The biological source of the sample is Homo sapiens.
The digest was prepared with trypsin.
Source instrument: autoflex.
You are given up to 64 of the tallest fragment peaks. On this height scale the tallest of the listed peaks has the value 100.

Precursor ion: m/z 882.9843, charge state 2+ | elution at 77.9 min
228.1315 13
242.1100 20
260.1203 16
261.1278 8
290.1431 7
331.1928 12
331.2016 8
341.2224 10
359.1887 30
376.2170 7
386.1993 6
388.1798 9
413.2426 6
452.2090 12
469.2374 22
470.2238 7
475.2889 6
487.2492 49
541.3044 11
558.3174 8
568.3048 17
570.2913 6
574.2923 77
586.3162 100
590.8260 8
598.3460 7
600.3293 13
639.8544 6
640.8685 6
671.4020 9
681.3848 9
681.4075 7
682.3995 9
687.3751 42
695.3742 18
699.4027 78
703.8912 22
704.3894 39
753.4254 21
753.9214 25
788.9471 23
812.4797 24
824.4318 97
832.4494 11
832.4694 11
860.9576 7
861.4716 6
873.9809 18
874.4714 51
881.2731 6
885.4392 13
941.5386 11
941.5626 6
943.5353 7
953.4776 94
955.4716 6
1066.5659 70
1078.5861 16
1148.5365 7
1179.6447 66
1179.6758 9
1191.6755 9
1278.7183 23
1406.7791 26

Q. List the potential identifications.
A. TSAVQVLIEHIGNLDR
Estimated confidence: 0.99

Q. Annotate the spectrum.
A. 586.3162 is b(6), 824.4318 is y(7), 953.4776 is y(8), 699.4027 is b(7), 574.2923 is y(5), 1066.5659 is y(9), 1179.6447 is y(10), 874.4714 is parent-NH3 2+, 487.2492 is b(5), 687.3751 is y(6), 359.1887 is b(4), 1406.7791 is y(12), 753.9214 is y(13) 2+ isotope, 812.4797 is b(8), 1278.7183 is y(11), 788.9471 is y(14) 2+, 703.8912 is y(12) 2+, 469.2374 is b(5)-H2O, 753.4254 is y(13) 2+, 242.1100 is b(3)-H2O, 873.9809 is parent-H2O 2+, 695.3742 is y(12)-NH3 2+, 568.3048 is b(6)-H2O, 260.1203 is b(3), 1078.5861 is b(10), 228.1315 is internal VQ, 832.4694 is y(15) 2+, 941.5386 is b(9), 681.3848 is b(7)-H2O, 671.4020 is a(7), 1191.6755 is b(11), 470.2238 is b(5)-NH3, 290.1431 is y(2), 639.8544 is y(11) 2+, 386.1993 is y(3)-NH3

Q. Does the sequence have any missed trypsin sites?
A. It has none.

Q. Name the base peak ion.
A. m/z 586.3162 is labelled b(6), which refers to the first 6 residues (TSAVQV), charge 1+.

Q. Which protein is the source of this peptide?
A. Clathrin heavy chain 1 (CLTC, Q00610), residues 1079 to 1094.